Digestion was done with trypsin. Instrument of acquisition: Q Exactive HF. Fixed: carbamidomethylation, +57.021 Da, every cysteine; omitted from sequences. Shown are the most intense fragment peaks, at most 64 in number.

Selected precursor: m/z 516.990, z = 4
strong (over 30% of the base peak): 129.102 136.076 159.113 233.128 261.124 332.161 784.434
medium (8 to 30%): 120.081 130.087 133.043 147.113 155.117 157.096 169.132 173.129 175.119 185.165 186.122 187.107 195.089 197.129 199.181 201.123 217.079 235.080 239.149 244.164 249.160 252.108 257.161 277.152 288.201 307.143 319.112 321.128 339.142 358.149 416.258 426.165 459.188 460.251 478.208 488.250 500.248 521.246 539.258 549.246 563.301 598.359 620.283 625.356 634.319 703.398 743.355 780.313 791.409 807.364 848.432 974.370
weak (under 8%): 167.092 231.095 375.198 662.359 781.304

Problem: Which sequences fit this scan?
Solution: LSNHSLYLYGHCAAGNCK
Estimated confidence: 0.99
Competing matches: none close

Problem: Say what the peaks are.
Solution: 129.102 (y1-H2O) | 130.087 (y1-NH3) | 133.043 (Imm-C(cam)) | 136.076 (Imm-Y) | 147.113 (y1) | 173.129 (a2) | 201.123 (b2) | 231.095 (y4-NH3++) | 261.124 (b5-H2O++) | 307.143 (y2) | 321.128 (int SNH-H2O) | 339.142 (int SNH) | 358.149 (int YGH) | 459.188 (y8++) | 478.208 (y4) | 521.246 (b5-H2O) | 539.258 (b5) | 549.246 (y5) | 620.283 (y6) | 780.313 (y7) | 807.364 (y14++)